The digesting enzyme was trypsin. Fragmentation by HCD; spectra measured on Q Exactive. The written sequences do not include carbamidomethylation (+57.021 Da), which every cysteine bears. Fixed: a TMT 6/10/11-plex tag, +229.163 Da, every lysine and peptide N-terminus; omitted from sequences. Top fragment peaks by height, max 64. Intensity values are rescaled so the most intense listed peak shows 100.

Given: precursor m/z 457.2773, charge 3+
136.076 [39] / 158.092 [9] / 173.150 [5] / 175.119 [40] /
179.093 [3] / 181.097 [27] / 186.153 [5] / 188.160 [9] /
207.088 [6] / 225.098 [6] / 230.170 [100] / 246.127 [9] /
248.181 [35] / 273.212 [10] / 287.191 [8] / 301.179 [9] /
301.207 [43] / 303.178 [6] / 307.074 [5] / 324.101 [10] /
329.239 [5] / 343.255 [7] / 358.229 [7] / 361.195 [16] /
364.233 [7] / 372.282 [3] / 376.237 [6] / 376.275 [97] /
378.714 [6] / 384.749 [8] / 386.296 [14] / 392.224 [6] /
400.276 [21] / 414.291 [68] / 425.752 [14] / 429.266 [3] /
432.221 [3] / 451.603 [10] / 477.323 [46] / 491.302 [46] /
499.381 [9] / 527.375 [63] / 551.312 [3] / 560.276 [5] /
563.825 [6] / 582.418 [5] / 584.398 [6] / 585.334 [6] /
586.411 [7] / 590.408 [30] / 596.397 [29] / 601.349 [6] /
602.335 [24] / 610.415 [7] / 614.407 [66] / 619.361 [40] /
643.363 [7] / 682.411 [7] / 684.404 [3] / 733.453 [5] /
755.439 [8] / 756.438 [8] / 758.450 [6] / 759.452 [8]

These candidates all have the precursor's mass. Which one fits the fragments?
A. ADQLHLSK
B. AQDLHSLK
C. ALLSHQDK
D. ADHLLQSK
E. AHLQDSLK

C, namely ALLSHQDK.

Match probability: 99%
Peak annotations: 207.088 internal SH-H2O, 225.098 internal SH, 230.170 whole tag, 273.212 a1, 301.179 y3-H2O^2, 301.207 b1, 376.237 b5^2, 376.275 y1, 378.714 y4^2, 386.296 a2, 414.291 b2, 451.603 precursor-NH3^3, 491.302 y2, 499.381 a3, 527.375 b3, 586.411 a4, 596.397 b4-H2O, 601.349 y3-H2O, 602.335 y3-NH3, 614.407 b4, 619.361 y3, 733.453 b5-H2O